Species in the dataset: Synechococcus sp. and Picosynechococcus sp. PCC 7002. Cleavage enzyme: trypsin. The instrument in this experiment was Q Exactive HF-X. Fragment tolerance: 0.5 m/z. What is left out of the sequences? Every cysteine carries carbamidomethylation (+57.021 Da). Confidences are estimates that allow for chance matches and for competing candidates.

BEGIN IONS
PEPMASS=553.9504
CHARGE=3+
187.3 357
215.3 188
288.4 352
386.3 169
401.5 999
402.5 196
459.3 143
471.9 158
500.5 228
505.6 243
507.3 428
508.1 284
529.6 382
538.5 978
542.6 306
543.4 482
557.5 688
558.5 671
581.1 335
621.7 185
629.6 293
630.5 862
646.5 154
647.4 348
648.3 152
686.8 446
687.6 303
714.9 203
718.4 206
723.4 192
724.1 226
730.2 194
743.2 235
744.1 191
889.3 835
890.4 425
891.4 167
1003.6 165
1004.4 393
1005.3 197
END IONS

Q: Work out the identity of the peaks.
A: {"288.4": "y2 +LR", "401.5": "y3 +L", "500.5": "y4 +V", "557.5": "y5 +G", "471.9": "y9(2+)", "507.3": "y10(2+) +A", "723.4": "y14(2+)", "215.3": "b2 +TL", "459.3": "b4 +DE", "647.4": "b6 +GM", "718.4": "b7 +A", "1004.4": "b10 +GDN", "581.1": "b12(2+) +VG", "630.5": "b13(2+) +V", "686.8": "b14(2+) +L", "543.4": "b11-18(2+)", "187.3": "a2", "402.5": "y3 isotope", "648.3": "b6 isotope", "1005.3": "b10 isotope"}

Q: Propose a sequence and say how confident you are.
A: TLDEGMAGDNVGVLLR, probability 0.99

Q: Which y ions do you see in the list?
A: y2, y3, y4, y5, y9, y10 and y14.

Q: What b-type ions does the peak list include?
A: b2, b4, b6, b7, b10, b12, b13 and b14.

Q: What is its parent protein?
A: Elongation factor Tu (tuf, B1XI63, Picosynechococcus sp.), residues 275 to 290.